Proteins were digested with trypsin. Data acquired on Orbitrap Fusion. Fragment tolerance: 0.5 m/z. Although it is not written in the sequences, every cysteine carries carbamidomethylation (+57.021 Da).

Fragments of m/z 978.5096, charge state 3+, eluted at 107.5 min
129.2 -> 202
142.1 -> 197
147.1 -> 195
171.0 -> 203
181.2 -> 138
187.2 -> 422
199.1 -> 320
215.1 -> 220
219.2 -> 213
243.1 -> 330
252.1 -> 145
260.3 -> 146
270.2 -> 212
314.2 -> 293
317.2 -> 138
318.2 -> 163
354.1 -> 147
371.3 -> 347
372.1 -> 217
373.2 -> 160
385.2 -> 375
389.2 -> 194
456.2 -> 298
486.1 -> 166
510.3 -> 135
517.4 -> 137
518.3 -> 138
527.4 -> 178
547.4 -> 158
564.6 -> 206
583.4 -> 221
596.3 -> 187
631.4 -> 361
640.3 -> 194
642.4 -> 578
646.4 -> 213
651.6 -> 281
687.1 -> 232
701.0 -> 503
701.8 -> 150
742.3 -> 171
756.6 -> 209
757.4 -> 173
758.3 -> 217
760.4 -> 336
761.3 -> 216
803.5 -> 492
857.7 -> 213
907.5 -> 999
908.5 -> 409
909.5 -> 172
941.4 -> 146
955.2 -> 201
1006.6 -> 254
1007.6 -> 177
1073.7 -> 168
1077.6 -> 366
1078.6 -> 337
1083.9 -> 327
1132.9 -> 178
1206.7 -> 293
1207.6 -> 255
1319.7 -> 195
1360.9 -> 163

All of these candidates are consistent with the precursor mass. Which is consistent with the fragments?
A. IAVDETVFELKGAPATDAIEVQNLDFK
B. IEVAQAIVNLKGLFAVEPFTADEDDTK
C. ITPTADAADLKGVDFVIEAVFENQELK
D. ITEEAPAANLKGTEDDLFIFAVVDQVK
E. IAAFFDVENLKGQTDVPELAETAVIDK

C
Series b and y, matched ions: 7 for A, 2 for B, 14 for C, 8 for D and 5 for E.

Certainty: 0.99
Peaks accounted for: y1 +K (147.1), y2 +L (260.3), y3 +E (389.2), y4 +Q (517.4), y5 +N (631.4), y6 +E (760.4), y7 +F (907.5), y8 +V (1006.6), y9 +A (1077.6), y10 +E (1206.7), y11 +I (1319.7), y20 2+ (1132.9), b2 +IT (215.1), b15 2+ (758.3), y1-H2O (129.2), y6-H2O (742.3), a2 (187.2), a7 (642.4), y3-H2O or b8 2+ (371.3), y6 isotope (761.3), y7 isotope (908.5), y8 isotope (1007.6), y10 isotope (1207.6)